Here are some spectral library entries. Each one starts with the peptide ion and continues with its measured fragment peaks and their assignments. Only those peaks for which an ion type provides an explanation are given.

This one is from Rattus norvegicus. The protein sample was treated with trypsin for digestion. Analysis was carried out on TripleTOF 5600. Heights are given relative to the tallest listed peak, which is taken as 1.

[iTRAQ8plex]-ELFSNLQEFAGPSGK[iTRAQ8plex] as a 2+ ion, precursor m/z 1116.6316
305.212 (I=0.372) = tag ion
406.254 (I=0.266) = a1
434.257 (I=1.000) = b1
508.328 (I=0.386) = y2
519.346 (I=0.226) = a2
547.329 (I=0.546) = b2
666.421 (I=0.213) = a3
692.424 (I=0.226) = y4
749.450 (I=0.328) = y5
967.534 (I=0.120) = y7
1008.564 (I=0.265) = b6
1096.579 (I=0.106) = y8
1119.585 (I=0.106) = b7-NH3
1412.716 (I=0.106) = b9
Certainty: confident, 99%

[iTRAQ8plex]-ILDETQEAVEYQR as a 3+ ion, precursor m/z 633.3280
102.055 (I=0.305) = E immonium
175.118 (I=0.302) = y1
286.148 (I=0.373) = y2-NH3
303.179 (I=0.176) = y2
418.291 (I=1.000) = b1
449.221 (I=0.198) = y3-NH3
595.286 (I=0.543) = y4
646.400 (I=0.932) = b3
694.350 (I=0.562) = y5
765.376 (I=0.367) = y6
775.441 (I=0.261) = b4
858.486 (I=0.217) = b5-H2O
894.437 (I=0.260) = y7
1004.565 (I=0.211) = b6
Certainty: confident, 99%